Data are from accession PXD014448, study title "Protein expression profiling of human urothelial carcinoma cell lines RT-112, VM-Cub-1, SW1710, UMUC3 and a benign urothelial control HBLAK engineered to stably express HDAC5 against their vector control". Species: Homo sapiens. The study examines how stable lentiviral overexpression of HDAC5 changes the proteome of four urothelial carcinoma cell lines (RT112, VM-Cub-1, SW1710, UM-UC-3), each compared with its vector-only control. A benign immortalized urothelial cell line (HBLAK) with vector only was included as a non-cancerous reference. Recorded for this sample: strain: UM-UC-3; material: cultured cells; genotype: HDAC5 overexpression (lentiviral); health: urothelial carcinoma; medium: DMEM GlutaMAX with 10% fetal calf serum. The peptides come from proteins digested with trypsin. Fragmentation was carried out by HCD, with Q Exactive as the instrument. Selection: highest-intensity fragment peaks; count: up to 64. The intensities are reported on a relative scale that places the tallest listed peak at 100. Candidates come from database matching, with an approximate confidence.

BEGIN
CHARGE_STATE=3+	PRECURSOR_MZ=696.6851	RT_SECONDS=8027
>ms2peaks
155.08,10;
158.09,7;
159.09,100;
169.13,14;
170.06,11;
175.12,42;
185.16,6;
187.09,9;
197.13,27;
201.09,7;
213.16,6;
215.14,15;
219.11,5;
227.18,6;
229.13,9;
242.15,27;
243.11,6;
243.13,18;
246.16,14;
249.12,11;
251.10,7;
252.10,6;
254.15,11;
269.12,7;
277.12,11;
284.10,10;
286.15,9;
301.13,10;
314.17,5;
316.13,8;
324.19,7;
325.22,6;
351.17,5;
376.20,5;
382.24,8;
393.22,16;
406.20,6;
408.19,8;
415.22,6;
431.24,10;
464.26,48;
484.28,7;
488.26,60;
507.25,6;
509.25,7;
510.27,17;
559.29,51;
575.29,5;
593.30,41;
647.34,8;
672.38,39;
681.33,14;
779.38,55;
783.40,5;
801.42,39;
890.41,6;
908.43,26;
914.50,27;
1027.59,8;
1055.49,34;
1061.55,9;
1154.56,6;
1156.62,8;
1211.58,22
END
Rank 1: (-17.03)-QIVWNGPVGVFEWEAFAR
Conf.: confident
Next best: none close
Elemental formula: C101H138N24O25
Precursor mass error: +3.3 ppm
Backbone bonds with an ion: 13 of 17
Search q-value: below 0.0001
Protein match: Phosphoglycerate kinase 1 (PGK1, P00558)
Taxon: Homo sapiens
Residues whose order the peaks leave open: Q1-V3, N5-G6, P7-V8
Identified fragments:
175.12  y1
246.16  y2
393.22  y3
464.26  y4
593.30  y5
779.38  y6
908.43  y7
1055.49  y8
1154.56  y9
1211.58  y10
324.19  b3
510.27  b4
681.33  b6
158.09  y1-17
229.13  y2-17
376.20  y3-17
575.29  y5-18
890.41  y7-18
197.13  a2
155.08  int. GP
185.16  int. IV-28
201.09  int. EA
213.16  int. IV
219.11  int. AF
249.12  int. FE-28
254.15  int. GPV
269.12  int. NGP
277.12  int. FE
286.15  int. VW
301.13  int. WN
316.13  int. EW
159.09  immonium W